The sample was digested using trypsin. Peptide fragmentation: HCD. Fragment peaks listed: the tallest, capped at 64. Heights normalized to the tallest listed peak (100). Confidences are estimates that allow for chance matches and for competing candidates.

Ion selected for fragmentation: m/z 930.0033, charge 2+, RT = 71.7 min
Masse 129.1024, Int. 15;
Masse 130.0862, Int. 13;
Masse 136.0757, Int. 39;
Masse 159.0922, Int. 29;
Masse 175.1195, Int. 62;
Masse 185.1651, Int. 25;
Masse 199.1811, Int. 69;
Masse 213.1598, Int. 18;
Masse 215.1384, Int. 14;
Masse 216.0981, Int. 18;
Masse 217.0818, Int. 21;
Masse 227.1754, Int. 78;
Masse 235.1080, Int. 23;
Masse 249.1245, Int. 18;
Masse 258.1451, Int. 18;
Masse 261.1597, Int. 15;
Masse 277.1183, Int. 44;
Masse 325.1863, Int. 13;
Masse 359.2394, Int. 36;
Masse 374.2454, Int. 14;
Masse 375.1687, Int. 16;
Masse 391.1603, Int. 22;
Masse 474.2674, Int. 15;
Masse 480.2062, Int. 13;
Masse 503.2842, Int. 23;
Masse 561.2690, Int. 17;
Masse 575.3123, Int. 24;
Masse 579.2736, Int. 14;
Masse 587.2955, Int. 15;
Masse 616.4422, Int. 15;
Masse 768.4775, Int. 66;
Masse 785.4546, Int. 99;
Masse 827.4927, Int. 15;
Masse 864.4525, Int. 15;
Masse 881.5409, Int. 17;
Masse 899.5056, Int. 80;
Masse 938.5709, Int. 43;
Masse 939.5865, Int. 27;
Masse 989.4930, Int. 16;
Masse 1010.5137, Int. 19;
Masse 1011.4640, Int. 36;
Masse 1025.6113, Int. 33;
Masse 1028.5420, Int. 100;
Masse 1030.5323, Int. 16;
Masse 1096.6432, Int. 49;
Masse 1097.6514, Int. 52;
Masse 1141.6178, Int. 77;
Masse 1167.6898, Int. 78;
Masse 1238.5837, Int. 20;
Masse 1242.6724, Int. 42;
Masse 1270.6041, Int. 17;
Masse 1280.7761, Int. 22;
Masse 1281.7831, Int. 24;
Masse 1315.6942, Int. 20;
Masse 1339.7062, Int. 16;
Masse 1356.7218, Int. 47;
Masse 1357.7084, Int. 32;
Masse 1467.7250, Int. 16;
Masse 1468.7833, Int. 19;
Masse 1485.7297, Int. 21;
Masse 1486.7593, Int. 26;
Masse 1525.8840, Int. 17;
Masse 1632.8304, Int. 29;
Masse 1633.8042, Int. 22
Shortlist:
* IIFENTIENPLTDLAR (0.99)
Chemical formula: C83H135N21O27
Precursor error: +4.5 ppm
Observed mass: 1857.992 Da
Residues whose order the peaks leave open: P10-L11, L14-A15
Peak annotations: 175.12 -> y1+, 199.18 -> a2+, 215.14 -> internal TI, 216.10 -> internal NT, 217.08 -> internal TD, 227.18 -> b2+, 249.12 -> internal FE-CO, 261.16 -> internal IF, 277.12 -> internal FE, 325.19 -> internal NPL, 359.24 -> y3+, 374.25 -> b3+, 391.16 -> internal FEN, 474.27 -> y4+, 503.28 -> b4+, 575.31 -> y5+, 785.45 -> y7+, 864.45 -> y15-H2O++, 899.51 -> y8+, 1010.51 -> y9-H2O+, 1028.54 -> y9+, 1141.62 -> y10+, 1242.67 -> y11+, 1339.71 -> y12-NH3+, 1356.72 -> y12+, 1467.73 -> y13-H2O+, 1632.83 -> y14+
Likely also present: YAVSSAIAASGIPALLQAR, 2+, precursor 930.03. Ions: 235.11 -> b2+, 768.48 -> y7+, 1025.61 -> y10+, 1096.64 -> y11+, 1167.69 -> y12+, 1280.78 -> y13+, 1525.88 -> y16+